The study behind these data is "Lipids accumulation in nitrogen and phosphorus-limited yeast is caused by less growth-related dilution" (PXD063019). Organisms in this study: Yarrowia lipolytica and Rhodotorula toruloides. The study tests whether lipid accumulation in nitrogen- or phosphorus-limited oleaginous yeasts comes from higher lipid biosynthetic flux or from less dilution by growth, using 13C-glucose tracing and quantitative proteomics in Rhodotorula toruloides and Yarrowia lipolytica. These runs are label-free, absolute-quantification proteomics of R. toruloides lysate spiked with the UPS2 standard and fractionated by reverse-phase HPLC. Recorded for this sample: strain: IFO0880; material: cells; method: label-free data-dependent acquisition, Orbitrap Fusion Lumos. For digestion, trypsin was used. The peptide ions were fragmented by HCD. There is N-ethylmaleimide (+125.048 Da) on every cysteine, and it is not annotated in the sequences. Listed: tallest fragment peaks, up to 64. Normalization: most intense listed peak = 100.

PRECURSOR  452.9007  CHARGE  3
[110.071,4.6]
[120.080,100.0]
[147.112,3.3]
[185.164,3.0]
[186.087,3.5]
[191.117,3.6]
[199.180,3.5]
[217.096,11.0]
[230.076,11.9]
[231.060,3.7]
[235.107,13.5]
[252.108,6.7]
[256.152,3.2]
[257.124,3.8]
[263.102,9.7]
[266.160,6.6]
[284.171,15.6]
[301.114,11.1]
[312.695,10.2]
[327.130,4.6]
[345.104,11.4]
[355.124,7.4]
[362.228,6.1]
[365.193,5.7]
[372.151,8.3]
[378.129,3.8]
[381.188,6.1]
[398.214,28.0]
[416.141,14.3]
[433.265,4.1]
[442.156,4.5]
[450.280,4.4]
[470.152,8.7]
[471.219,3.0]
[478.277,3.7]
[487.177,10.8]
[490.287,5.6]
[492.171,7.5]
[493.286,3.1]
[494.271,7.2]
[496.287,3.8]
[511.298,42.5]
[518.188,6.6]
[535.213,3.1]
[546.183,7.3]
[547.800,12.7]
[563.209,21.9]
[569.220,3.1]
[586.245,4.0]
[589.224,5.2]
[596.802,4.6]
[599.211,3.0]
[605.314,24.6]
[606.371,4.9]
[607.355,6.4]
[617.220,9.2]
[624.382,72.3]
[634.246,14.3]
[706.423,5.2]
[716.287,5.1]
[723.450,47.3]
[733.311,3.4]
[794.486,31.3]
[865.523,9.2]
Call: FDDNAAVLINHK
Estimated confidence: 0.99
Modifications: none
Calculated mass: 1355.6834 Da
Matched intensity: 86%
Bonds covered: 11 of 11
Neutral mass: 1355.680 Da
Stretches of unproven order: none
Peak assignments:
110.071  Imm-H
120.080  Imm-F
147.112  y1
186.087  int(NA)
230.076  int(DN)
231.060  int(DD)
235.107  a2
252.108  int(NH)
256.152  y4^2
257.124  int(NAA)
263.102  b2
266.160  y2-H2O
284.171  y2
301.114  int(DNA)
312.695  y5^2
345.104  int(DDN)
362.228  y6^2
365.193  int(INH)
372.151  int(DNAA)
378.129  b3
381.188  y3-NH3
398.214  y3
416.141  int(DDNA)
433.265  y8^2
478.277  int(LINH)
490.287  y9^2
492.171  b4
493.286  y4-H2O
494.271  y4-NH3
511.298  y4
535.213  a5
546.183  b5-NH3
547.800  y10^2
563.209  b5
605.314  y11^2
607.355  y5-NH3
617.220  b6-NH3
624.382  y5
634.246  b6
706.423  y6-NH3
716.287  b7-NH3
723.450  y6
733.311  b7
794.486  y7
865.523  y8